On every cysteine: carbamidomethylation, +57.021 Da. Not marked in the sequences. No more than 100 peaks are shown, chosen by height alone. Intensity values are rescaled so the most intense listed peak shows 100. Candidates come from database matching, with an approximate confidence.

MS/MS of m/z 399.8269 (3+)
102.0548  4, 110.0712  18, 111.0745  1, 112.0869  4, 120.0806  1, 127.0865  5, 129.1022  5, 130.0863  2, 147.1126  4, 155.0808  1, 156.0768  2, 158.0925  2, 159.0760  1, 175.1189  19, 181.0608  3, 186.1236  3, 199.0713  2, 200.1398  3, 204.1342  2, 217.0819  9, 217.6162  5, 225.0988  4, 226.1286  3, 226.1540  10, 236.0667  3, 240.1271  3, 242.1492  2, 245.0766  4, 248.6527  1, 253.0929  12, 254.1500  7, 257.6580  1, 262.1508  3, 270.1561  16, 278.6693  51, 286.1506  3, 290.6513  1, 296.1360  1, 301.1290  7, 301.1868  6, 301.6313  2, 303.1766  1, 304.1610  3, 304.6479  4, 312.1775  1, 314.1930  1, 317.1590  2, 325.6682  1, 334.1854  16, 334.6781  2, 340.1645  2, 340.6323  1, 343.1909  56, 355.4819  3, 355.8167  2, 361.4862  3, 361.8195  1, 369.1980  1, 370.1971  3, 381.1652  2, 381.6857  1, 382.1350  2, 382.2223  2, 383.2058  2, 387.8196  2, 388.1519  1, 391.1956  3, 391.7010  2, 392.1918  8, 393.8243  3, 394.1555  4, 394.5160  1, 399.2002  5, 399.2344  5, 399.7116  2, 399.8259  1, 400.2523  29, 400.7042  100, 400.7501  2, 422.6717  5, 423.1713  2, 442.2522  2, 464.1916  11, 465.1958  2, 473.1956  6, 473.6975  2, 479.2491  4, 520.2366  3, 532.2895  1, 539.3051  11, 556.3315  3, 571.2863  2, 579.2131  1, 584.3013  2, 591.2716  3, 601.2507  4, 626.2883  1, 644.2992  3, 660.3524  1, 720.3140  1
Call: DHTGGEHCER
Confidence: very high
Other contenders: none close
Mods: only the fixed ones | Chemical formula: C45H68N18O19S | Mass error: -3.3 ppm | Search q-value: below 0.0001
Peak annotations: 175.12 -> y1+, 304.16 -> y2+, 464.19 -> y3+, 601.25 -> y4+, 301.13 -> y4++, 422.67 -> y7++, 473.20 -> y8++, 361.49 -> y9+++, 253.09 -> b2+, 158.09 -> y1-NH3+, 286.15 -> y2-H2O+, 579.21 -> b6-H2O+, 225.10 -> a2+, 393.82 -> prec-H2O+++, 399.83 -> prec+++, 296.14 -> internal-HTG, 102.05 -> immonium E, 110.07 -> immonium H, 112.09 -> immonium R-NH3, 111.07 -> immonium H iso1, 301.63 -> y4++ iso1, 361.82 -> y9+++ iso1, 394.16 -> prec-H2O+++ iso1, 423.17 -> y7++ iso1, 465.20 -> y3+ iso1, 473.70 -> y8++ iso1
Another precursor seems to contribute: QRGHEAEESR, 3+, precursor 400.19. Ions: 262.15 -> y2+, 391.20 -> y3+, 479.25 -> b4+, 520.24 -> y4+, 591.27 -> y5+, 720.31 -> y6+

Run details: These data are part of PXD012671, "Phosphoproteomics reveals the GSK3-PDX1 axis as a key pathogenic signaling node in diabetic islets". The study covers Homo sapiens and Mus musculus. Recorded for this sample: material: pancreatic islets. Enzymatic digestion was performed using trypsin. Instrument: Q Exactive (fragmentation by HCD).